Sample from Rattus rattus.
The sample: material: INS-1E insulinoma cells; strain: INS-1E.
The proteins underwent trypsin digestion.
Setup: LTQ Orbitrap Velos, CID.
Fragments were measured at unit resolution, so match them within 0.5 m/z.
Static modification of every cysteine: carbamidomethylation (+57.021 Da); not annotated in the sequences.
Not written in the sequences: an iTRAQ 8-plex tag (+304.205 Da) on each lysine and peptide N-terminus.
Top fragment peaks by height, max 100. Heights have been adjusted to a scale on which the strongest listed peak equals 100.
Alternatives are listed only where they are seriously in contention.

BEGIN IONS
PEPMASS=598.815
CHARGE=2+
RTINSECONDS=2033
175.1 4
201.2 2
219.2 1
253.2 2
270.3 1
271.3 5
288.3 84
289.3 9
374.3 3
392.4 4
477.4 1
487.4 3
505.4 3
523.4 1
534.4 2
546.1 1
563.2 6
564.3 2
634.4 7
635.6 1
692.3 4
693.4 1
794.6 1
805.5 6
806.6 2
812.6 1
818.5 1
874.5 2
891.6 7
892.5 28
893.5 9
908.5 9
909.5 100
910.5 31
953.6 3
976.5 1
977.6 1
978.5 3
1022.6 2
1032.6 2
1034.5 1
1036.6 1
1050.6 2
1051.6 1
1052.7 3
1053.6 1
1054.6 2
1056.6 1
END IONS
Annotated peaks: y1 = 175.1, y2-NH3 = 271.3, y2 = 288.3, b1 = 392.4, b2-H2O = 487.4, b2 = 505.4, y4 = 563.2, y4 iso1 = 564.3, b3 = 634.4, b3 iso1 = 635.6, y5 = 692.3, y5 iso1 = 693.4, y6 = 805.5, y6 iso1 = 806.6, b5-H2O = 891.6, b5-NH3 = 892.5, b5-NH3 iso1 = 893.5, b5 = 909.5, b5 iso1 = 910.5, b6 = 1022.6
Peptide candidates: {"SIECDIR": 0.99}
Elemental formula: C42[13C]7H85N14[15N]O17S
Explained intensity: 83%
Bond coverage: 5 of 6
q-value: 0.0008
Observed mass: 1195.615 Da
Residues the ladder does not order: C4-D5